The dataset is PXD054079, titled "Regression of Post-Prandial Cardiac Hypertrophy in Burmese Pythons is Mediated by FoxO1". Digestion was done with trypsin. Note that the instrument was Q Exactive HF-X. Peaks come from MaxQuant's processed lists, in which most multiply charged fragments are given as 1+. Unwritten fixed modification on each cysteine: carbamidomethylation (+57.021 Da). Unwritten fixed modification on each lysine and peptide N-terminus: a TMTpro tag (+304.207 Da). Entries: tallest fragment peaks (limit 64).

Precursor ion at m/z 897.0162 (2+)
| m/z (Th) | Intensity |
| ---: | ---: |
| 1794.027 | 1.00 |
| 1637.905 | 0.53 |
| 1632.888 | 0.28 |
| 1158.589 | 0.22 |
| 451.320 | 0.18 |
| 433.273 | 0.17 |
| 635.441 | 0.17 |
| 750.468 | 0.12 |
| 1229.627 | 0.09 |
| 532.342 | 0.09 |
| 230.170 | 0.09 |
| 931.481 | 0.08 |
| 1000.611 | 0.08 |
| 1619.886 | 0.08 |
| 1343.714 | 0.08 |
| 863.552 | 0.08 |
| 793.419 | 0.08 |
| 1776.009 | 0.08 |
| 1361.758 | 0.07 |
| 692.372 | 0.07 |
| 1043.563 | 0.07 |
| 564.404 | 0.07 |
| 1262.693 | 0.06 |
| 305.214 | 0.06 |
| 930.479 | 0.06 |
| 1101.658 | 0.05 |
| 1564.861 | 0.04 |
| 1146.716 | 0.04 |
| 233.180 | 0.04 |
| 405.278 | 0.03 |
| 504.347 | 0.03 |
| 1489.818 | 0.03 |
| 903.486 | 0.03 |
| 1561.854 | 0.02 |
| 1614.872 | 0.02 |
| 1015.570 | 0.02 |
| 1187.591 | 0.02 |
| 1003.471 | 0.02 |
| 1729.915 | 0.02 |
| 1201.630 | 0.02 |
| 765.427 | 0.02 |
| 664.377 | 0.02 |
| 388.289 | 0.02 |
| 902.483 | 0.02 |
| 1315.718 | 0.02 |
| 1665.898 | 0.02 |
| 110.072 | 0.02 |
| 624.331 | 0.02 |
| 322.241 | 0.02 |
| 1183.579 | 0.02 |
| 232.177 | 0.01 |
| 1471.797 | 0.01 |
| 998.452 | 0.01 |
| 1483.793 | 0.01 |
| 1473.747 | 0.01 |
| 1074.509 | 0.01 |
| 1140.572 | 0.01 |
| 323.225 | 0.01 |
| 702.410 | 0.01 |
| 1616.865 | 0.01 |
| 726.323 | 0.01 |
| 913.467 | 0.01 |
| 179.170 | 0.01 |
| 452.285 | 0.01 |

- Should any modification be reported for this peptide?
  No.

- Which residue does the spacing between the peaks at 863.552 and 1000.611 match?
  Subtraction gives 137.059, which matches the residue mass of histidine (H) (137.059).

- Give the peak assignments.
  451.320 -> y1 +K, 564.404 -> y2 +L, 635.441 -> y3 +A, 750.468 -> y4 +D, 863.552 -> y5 +L, 1000.611 -> y6 +H, 1101.658 -> y7 +T, 433.273 -> b1 +Q, 532.342 -> b2 +V, 692.372 -> b3 +C, 793.419 -> b4 +T, 930.479 -> b5 +H, 1043.563 -> b6 +L, 1158.589 -> b7 +D, 1229.627 -> b8 +A, 1140.572 -> b7-H2O, 405.278 -> a1, 504.347 -> a2, 664.377 -> a3, 765.427 -> a4, 902.483 -> a5, 1015.570 -> a6, 1201.630 -> a8, 110.072 -> Imm-H, 305.214 -> tag ion

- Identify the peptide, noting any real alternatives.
  * QVCTHLDALK (99%)

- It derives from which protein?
  Adenylate kinase isoenzyme 1 (AK1, A0A9F2R323), residues 547 to 556.